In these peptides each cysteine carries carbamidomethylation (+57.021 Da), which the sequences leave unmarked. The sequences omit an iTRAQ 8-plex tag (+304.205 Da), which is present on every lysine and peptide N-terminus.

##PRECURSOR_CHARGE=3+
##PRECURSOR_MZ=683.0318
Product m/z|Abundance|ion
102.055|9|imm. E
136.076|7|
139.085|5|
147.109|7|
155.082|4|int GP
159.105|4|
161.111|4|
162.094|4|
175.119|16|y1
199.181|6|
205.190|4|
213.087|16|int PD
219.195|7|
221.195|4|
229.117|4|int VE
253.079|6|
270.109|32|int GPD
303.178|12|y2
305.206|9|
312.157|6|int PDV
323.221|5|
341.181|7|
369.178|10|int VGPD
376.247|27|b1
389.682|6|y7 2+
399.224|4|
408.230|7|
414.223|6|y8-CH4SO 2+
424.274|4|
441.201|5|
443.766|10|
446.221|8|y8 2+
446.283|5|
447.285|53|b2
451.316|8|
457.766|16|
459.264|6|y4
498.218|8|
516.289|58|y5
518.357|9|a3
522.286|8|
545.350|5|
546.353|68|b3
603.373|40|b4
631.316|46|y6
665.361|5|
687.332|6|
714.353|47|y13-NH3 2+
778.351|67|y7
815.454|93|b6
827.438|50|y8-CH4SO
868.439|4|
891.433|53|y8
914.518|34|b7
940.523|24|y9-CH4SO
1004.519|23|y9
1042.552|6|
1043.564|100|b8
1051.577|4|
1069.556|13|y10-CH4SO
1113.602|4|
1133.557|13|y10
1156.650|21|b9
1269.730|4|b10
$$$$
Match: AAVGPDVEIIM[Oxidation]DGGVQR
Confidence: 0.99
Modified residues: oxidation on M11 | Molecular formula: C80[13C]7H147N24[15N]O29S | Monoisotopic mass: 2046.0722 Da | Intensity explained: 84% | Stretches of unproven order: P5-D6, G14-V15

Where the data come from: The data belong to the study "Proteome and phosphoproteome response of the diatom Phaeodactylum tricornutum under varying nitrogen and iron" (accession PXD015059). The sample originates from Phaeodactylum tricornutum. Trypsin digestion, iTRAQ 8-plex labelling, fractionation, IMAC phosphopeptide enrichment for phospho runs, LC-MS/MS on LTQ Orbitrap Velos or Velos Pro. Sample details: material: cells. The sample was digested using trypsin. For these measurements the instrument was LTQ Orbitrap Velos.